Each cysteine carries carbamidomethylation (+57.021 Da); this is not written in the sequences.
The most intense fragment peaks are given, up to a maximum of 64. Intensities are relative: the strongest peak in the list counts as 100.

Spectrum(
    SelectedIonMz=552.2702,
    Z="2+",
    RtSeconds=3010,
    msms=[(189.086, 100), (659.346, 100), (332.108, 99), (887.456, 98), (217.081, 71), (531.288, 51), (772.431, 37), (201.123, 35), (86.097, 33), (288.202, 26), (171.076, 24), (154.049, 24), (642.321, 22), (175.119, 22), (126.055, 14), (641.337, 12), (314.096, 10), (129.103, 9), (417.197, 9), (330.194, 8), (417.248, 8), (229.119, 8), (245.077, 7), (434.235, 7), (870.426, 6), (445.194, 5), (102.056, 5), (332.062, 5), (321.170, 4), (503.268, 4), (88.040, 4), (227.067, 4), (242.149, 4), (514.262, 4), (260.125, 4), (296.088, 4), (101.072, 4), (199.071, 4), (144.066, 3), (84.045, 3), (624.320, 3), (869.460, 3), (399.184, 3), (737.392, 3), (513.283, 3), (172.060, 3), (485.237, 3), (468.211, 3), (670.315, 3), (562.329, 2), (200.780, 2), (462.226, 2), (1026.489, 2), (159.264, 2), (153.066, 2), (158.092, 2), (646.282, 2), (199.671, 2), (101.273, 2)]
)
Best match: SEDIQNELR
Chance of being right: 0.99
Elemental formula: C44H74N14O19
Monoisotopic mass: 1102.5255 Da
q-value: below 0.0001
Neutral mass: 1102.526 Da
Order not fixed by the main ion series: S1-E2
Annotated peaks: 189.086 is a2 | 659.346 is y5 | 332.108 is b3 | 887.456 is y7 | 217.081 is b2 | 531.288 is y4 | 772.431 is y6 | 201.123 is internal DI-CO | 86.097 is imm. L/I | 288.202 is y2 | 642.321 is y5-NH3 | 175.119 is y1 | 641.337 is y5-H2O | 314.096 is b3-H2O | 417.197 is a4 | 417.248 is y3 | 229.119 is internal DI | 245.077 is internal ED | 870.426 is y7-NH3 | 445.194 is b4 | 102.056 is imm. E | 321.170 is y5-H2O^2 | 88.040 is imm. D | 227.067 is internal ED-H2O | 242.149 is internal IQ | 514.262 is y4-NH3 | 101.072 is imm. Q | 199.071 is b2-H2O | 84.045 is imm. E-H2O | 513.283 is y4-H2O | 485.237 is internal IQNE | 158.092 is y1-NH3

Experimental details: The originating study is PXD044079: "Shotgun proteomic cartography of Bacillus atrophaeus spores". This one is from Bacillus atrophaeus ATCC 9372. Proteins were cut into peptides with trypsin. MS/MS acquired on Q Exactive HF.